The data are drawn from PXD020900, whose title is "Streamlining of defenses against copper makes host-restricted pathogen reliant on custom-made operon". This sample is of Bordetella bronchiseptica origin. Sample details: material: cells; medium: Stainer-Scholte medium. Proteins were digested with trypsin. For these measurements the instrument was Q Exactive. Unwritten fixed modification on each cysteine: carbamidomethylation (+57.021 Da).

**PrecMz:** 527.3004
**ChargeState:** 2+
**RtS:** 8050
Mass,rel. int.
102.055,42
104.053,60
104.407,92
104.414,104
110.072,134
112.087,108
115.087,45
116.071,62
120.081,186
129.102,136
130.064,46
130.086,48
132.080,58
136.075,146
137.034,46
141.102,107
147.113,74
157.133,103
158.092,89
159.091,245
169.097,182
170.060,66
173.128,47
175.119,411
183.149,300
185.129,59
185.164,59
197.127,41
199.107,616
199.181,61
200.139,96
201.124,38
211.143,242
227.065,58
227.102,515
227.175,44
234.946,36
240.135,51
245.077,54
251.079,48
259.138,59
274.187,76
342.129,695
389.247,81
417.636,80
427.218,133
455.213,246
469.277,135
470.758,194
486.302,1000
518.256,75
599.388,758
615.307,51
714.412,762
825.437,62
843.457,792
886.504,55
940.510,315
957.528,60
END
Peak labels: 102.06 immonium E, 112.09 immonium R-NH3, 158.09 y1-NH3+, 175.12 y1+, 183.15 a2+, 199.11 int. PE-CO, 211.14 b2+, 227.07 int. ED-H2O, 227.10 int. PE, 245.08 int. ED, 259.14 y2-NH3+, 342.13 int. PED, 389.25 y3+, 427.22 a4+, 455.21 b4+, 469.28 y4-NH3+, 470.76 y8++, 486.30 y4+, 599.39 y5+, 714.41 y6+, 825.44 y7-H2O+, 843.46 y7+, 940.51 y8+
Match: LPEDLPLTR - 99%
Theoretical neutral mass: 1052.5866 Da
Share of listed intensity explained: 72%
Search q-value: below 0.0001
Protein: Phosphoenolpyruvate carboxykinase [GTP] (pckG, Q7WJQ9)
Position in protein: 601-609
Organism: Bordetella bronchiseptica
Neutral mass: 1052.586 Da
Order not shown by the fragments: L7-T8